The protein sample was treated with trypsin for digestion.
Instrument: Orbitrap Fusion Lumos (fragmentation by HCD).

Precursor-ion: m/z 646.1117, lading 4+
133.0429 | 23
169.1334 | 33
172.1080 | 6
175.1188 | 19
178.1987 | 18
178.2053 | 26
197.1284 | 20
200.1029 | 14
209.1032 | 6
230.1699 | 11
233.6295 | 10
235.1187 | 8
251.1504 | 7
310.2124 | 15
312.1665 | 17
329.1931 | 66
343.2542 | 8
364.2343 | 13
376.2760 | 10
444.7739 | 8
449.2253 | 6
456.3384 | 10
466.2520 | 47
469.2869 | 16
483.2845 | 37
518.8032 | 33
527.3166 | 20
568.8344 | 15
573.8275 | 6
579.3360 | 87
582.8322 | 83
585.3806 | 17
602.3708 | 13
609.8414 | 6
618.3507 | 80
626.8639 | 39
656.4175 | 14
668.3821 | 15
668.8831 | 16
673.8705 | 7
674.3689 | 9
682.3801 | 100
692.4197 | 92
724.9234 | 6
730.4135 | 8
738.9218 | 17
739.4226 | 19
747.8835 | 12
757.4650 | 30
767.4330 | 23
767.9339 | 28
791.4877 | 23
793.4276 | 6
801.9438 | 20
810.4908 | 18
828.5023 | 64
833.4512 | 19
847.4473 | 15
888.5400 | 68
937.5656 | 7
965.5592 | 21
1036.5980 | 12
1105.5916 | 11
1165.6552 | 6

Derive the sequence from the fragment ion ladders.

For the precursor at m/z 646.1117 in charge state 4+, the neutral mass is 2580.418 Da.

Stepping through the y ions from the C-terminus, beginning from water plus a proton (19.018):
y1 175.1188: +156.1010 = R
y3 329.1931: +154.0743 = a gap that fits G + P (order open)
y4 466.2520: +137.0589 = H
y5 579.3360: +113.0840 = L/I
y6 692.4197: +113.0837 = L/I
y7 791.4877: +99.0680 = V
y8 888.5400: +97.0523 = P
y10 1105.5916: +217.0516 = a gap that fits C(+57.02) + G (order open)
Remainder from the last y ion to MH+: 1475.83 = an unread stretch

For the b series, read from the N-terminus and start from a proton (1.007):
b1 343.2542: +342.2469 = L/I with the terminal +229.16
b2 456.3384: +113.0842 = L/I
b3 585.3806: +129.0422 = E
b4 656.4175: +71.0369 = A
b5 757.4650: +101.0475 = T
b6 828.5023: +71.0373 = A
b7 965.5592: +137.0569 = H
b8 1036.5980: +71.0388 = A

The complement of y 1105.5916 lies 440.24 from b 1036.5980: an unread stretch

Result: (tmt)-LLEATAHA[gap 440.24][gap 217.0516]PVLLH[gap 154.0743]R, incomplete where a mass is shown. Mass does not tell L from I, so L stands for either.

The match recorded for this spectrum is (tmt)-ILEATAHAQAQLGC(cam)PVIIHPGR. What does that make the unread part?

QAQL accounts for the 440.24 gap (calc. 440.238).
GC(cam) accounts for the 217.0516 gap (calc. 217.052).
PG accounts for the 154.0743 gap (calc. 154.074).
Calculated mass 2580.416 Da; observed 2580.418 Da.

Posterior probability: 99%
Peaks accounted for: 133.0429 (imm(C(cam))), 169.1334 (int. PV-CO), 172.1080 (int. AQ-CO), 175.1188 (y1), 197.1284 (int. PV), 200.1029 (int. AQ), 209.1032 (int. AH), 230.1699 (cleaved tag), 233.6295 (y4++), 235.1187 (int. HP), 251.1504 (int. IH), 310.2124 (int. PVI), 312.1665 (y3-NH3), 329.1931 (y3), 343.2542 (b1), 364.2343 (int. IIH), 444.7739 (y8++), 449.2253 (y4-NH3), 456.3384 (b2), 466.2520 (y4), 483.2845 (b7++), 518.8032 (b8++), 573.8275 (b9-H2O++), 579.3360 (y5), 582.8322 (b9++), 585.3806 (b3), 609.8414 (y11++), 618.3507 (b10++), 656.4175 (b4), 673.8705 (y12++), 674.3689 (y12++ iso1), 682.3801 (b11++), 692.4197 (y6), 730.4135 (b12-NH3++), 738.9218 (b12++), 739.4226 (b12++ iso1), 757.4650 (b5), 767.4330 (b13++), 767.9339 (b13++ iso1), 791.4877 (y7), 810.4908 (b6-H2O), 828.5023 (b6), 847.4473 (b14++), 888.5400 (y8), 937.5656 (a7), 965.5592 (b7), 1036.5980 (b8), 1105.5916 (y10)